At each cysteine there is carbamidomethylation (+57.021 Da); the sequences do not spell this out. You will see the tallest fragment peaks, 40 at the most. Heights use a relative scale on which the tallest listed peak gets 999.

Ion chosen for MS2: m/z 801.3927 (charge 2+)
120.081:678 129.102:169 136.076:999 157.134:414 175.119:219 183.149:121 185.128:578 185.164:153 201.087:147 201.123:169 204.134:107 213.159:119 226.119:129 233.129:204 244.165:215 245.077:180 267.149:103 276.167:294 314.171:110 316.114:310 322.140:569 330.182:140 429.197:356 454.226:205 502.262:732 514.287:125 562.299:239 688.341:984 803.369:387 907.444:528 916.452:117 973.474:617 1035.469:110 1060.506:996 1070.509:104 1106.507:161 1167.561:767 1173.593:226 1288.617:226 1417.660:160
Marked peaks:
y1: 175.12
y2: 276.17
y4: 502.26
y5: 688.34
y6: 803.37
y7: 916.45
y8: 973.47
y9: 1060.51
y10: 1173.59
y11: 1288.62
y12: 1417.66
b2: 185.13
b3: 314.17
b4: 429.20
a2: 157.13
int. AE: 201.09
int. LS: 201.12
int. ED: 245.08
int. AED: 316.11
Proposed peptide: LAEDLSGLDWPETR (99%)
Monoisotopic mass: 1600.7733 Da
Mass error: -1.5 ppm
Explained intensity: 55%
Bond coverage: 11 of 13
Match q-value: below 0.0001
Protein: Leucine--tRNA ligase (leuS, Q1D544)
Taxon: Myxococcus xanthus
Precursor neutral mass: 1600.771 Da
Residues whose order the peaks leave open: L1-A2, P11-E12

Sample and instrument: Source organism: Myxococcus xanthus DK 1622. Digestion enzyme: trypsin. The instrument used was Q Exactive.